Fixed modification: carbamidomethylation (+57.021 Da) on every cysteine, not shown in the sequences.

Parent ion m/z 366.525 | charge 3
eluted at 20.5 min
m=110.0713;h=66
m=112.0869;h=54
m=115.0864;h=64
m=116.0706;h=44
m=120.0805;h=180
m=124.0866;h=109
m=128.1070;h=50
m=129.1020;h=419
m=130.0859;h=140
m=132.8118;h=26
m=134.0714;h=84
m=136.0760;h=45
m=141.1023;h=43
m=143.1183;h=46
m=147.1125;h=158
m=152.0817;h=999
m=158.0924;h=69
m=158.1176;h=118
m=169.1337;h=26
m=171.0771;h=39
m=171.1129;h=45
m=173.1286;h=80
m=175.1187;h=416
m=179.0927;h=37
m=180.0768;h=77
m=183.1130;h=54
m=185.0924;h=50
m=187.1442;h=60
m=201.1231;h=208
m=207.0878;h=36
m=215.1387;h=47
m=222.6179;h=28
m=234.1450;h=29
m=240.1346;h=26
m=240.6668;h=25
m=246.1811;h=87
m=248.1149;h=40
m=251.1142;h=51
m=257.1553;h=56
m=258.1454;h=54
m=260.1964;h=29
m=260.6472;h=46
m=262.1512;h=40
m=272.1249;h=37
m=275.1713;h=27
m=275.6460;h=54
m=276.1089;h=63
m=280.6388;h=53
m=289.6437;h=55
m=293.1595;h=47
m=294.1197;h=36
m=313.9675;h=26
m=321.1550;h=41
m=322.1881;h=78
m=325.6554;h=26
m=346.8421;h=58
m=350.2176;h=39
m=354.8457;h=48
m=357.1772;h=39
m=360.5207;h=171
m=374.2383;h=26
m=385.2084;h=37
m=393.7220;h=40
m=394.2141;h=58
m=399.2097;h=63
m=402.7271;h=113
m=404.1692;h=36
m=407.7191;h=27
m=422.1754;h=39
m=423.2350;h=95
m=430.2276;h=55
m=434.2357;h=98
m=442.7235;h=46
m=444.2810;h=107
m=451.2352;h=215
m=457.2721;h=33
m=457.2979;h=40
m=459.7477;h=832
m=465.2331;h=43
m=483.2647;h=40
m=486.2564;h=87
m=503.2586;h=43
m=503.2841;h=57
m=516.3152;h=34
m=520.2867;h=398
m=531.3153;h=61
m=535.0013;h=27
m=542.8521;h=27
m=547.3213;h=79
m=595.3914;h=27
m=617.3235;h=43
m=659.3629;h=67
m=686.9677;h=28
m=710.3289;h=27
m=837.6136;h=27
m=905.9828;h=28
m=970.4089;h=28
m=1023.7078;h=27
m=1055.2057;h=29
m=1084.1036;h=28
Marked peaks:
  152.0817 a1
  459.7477 y7++
  175.1187 y1
  520.2867 y4
  451.2352 y7-NH3++
  120.0805 immonium F
  360.5207 parent-H2O+++
  402.7271 y6++
  423.2350 y3
  322.1881 y2
  180.0768 b1
  158.0924 y1-NH3
  659.3629 y5-NH3
  110.0713 immonium H
  276.1089 b2-H2O
  399.2097 int NQR
  394.2141 y6-NH3++
  289.6437 b4++
  112.0869 immonium R-NH3
  280.6388 b4-H2O++
  260.6472 y4++
  503.2586 y4-NH3
  393.7220 y6-H2O++
  483.2647 int QRPT
  422.1754 b3
  404.1692 b3-H2O
  294.1197 b2
Top hit: [+42.0106]-HNQRPTFR
Match confidence: 0.99
Chemical formula: C47H72N18O13
Calculated monoisotopic mass: 1096.5526 Da
Intensity explained: 52%
Stretches of unproven order: none

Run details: The biological material was derived from Homo sapiens. Recorded for this sample: clinical group: histologically normal; time: adult; material: testis; extract: SDS-PAGE gel protein fractionation; method: gel fractionation, LTQ Orbitrap Elite; fraction: 05. Digested with trypsin. For these spectra the fragmentation method was HCD.